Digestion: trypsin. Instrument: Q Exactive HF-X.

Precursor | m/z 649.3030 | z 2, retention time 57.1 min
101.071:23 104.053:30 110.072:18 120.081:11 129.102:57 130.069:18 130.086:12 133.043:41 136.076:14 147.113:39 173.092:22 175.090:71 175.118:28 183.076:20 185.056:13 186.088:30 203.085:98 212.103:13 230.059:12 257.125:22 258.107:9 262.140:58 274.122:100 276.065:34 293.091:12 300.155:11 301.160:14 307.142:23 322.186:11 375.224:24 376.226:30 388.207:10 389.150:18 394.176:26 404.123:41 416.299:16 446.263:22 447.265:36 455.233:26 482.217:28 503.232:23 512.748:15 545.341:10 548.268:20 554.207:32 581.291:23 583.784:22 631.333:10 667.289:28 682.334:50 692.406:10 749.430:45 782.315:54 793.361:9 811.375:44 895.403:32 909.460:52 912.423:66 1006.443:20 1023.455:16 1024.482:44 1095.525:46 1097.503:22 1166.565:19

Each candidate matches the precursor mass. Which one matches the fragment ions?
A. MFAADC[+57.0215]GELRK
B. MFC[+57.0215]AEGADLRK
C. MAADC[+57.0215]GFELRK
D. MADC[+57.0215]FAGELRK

Selected: C, MAADC[+57.0215]GFELRK. Count the b and y ions that match: 5 for A, 4 for B, 17 for C and 8 for D.

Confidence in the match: secure
Ions assigned:
147.113: y1
416.299: y3
545.341: y4
692.406: y5
749.430: y6
375.224: y6++
909.460: y7
455.233: y7++
1024.482: y8
512.748: y8++
1095.525: y9
548.268: y9++
1166.565: y10
583.784: y10++
203.085: b2
274.122: b3
389.150: b4
129.102: y1-H2O
130.086: y1-NH3
175.090: a2
258.107: int(AAD)
104.053: Imm-M
120.081: Imm-F
133.043: Imm-C(cam)
Probable co-eluting peptide: C[+57.0215]DQIDLC[+57.0215]SC[+57.0215]K [z=2] - b2 276.065, y2 307.142, y3 394.176, b3 404.123, y4 554.207, y5 667.289, y6 782.315, y7 895.403, y8 1023.455